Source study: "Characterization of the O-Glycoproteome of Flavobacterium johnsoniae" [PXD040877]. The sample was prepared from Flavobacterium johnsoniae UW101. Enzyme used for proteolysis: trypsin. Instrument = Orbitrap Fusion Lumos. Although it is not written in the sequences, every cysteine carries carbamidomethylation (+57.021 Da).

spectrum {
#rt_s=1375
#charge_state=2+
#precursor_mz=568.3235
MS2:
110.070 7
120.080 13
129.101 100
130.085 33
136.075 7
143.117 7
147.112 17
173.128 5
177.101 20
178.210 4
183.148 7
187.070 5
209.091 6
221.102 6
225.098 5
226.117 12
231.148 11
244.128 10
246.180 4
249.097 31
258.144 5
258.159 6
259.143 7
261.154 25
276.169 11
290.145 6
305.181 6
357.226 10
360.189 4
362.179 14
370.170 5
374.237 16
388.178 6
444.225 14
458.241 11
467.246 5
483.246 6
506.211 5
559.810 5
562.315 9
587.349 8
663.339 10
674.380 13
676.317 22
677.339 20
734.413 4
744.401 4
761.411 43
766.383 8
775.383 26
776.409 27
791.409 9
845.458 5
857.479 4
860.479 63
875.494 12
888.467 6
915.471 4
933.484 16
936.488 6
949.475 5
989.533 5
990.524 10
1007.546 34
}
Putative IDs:
* KFVSSGGVLNK	99%
Modifications: none | Monoisotopic mass: 1134.6397 Da | Matched intensity: 54% | Bonds covered: 9 of 10 | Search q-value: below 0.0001 | Source protein: Polygalacturonase-like protein Glycoside hydrolase family 28 (Fjoh_4115, A5FCE9) | Observed mass: 1134.632 Da | Stretches of unproven order: none
Ion assignments:
  147.112 y1
  261.154 y2
  374.237 y3
  587.349 y6
  674.380 y7
  761.411 y8
  860.479 y9
  1007.546 y10
  276.169 b2
  663.339 b7
  875.494 b9
  989.533 b10
  129.101 y1-H2O
  130.085 y1-NH3
  244.128 y2-NH3
  990.524 y10-NH3
  258.159 b2-H2O
  259.143 b2-NH3
  357.226 b3-H2O
  744.401 b8-H2O
  857.479 b9-H2O
  559.810 parent-NH3^2
  120.080 imm F